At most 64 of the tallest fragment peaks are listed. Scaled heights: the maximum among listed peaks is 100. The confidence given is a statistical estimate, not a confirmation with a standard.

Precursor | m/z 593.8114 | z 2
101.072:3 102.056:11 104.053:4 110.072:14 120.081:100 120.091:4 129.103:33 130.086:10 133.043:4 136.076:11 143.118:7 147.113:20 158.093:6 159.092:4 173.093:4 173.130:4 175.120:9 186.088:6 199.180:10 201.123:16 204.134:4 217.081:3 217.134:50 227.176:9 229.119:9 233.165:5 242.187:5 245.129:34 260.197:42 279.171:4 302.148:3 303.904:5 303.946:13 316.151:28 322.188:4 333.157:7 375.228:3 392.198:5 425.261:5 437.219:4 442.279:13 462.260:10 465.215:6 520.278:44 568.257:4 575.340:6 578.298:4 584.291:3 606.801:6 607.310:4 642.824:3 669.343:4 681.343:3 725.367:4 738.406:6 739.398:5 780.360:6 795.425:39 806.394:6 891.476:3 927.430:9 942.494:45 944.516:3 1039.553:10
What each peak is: 120.08 -> imm F; 129.10 -> y1-H2O+; 130.09 -> y1-NH3+; 136.08 -> imm Y; 147.11 -> y1+; 173.13 -> internal IS-CO; 201.12 -> internal IS; 217.13 -> a2+; 229.12 -> internal DL; 242.19 -> y2-H2O+; 245.13 -> b2+; 260.20 -> y2+; 279.17 -> y5-H2O++; 302.15 -> internal PFG; 316.15 -> internal ISD; 375.23 -> y3+; 392.20 -> b3+; 462.26 -> y4+; 465.22 -> internal PFGY; 520.28 -> y9++; 575.34 -> y5+; 578.30 -> internal PFGYI; 725.37 -> b6+; 738.41 -> y6+; 795.43 -> y7+; 927.43 -> b8+; 942.49 -> y8+; 1039.55 -> y9+
Putative peptide: FPFGYISDLK (secure)
Mods: none
Explained intensity: 73%
Cleavages seen: 9 of 9

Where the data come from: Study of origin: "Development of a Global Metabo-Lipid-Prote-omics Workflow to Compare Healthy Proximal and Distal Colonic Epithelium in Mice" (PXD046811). The sample was obtained from Mus musculus. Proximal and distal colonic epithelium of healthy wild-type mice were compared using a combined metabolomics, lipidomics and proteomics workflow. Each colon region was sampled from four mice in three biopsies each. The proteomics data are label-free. Sample details: genotype: wild type; health: healthy. Digestion enzyme: trypsin. Fragmentation was carried out by HCD, with Q Exactive HF-X as the instrument.